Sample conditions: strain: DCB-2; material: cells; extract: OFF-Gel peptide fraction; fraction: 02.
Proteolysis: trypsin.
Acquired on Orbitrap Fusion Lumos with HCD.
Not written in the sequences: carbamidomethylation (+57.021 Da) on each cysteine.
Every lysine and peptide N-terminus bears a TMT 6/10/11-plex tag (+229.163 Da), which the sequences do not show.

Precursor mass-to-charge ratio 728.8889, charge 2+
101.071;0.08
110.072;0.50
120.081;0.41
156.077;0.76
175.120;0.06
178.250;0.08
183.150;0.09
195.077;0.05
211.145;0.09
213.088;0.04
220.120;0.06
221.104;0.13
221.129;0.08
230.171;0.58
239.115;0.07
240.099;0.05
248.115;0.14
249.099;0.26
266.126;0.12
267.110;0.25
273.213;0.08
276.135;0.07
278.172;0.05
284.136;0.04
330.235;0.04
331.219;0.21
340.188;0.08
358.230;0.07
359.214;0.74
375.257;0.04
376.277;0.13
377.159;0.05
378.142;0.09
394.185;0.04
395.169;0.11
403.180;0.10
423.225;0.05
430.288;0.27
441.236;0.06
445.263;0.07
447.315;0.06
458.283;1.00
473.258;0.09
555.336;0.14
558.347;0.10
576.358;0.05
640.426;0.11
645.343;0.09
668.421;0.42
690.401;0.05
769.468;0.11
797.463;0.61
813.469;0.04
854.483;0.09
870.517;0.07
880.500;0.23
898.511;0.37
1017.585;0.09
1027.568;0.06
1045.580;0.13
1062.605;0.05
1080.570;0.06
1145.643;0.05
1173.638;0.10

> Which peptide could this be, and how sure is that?
EVPLETFQQH
Confidence: 0.99
Next best: none

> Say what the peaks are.
458.283 b2, 156.077 y1, 359.214 b1, 797.463 b5, 230.171 whole tag, 110.072 imm(H), 668.421 b4, 120.081 imm(F), 898.511 b6, 430.288 a2, 267.110 y2-17, 880.500 b6-18, 331.219 a1, 555.336 b3, 1045.580 b7, 266.126 y2-18, 769.468 a5, 395.169 y3-17, 640.426 a4, 1173.638 b8, 183.150 internal-PL-28, 1017.585 a7, 211.145 internal-PL, 340.188 internal-PLE, 101.071 imm(Q), 870.517 a6, 276.135 internal-FQ, 1027.568 b7-18, 441.236 internal-PLET, 1145.643 a8, 394.185 y3-18, 284.136 y2

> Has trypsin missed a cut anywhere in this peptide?
No, none.

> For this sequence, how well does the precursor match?
Theory gives m/z 728.8853; the error is then +4.9 ppm.

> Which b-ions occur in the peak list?
b1, b2, b3, b4, b5, b6, b7 and b8.

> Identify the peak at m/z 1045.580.
The m/z 1045.580 peak is b7, meaning the first 7 residues (EVPLETF), charge 1+.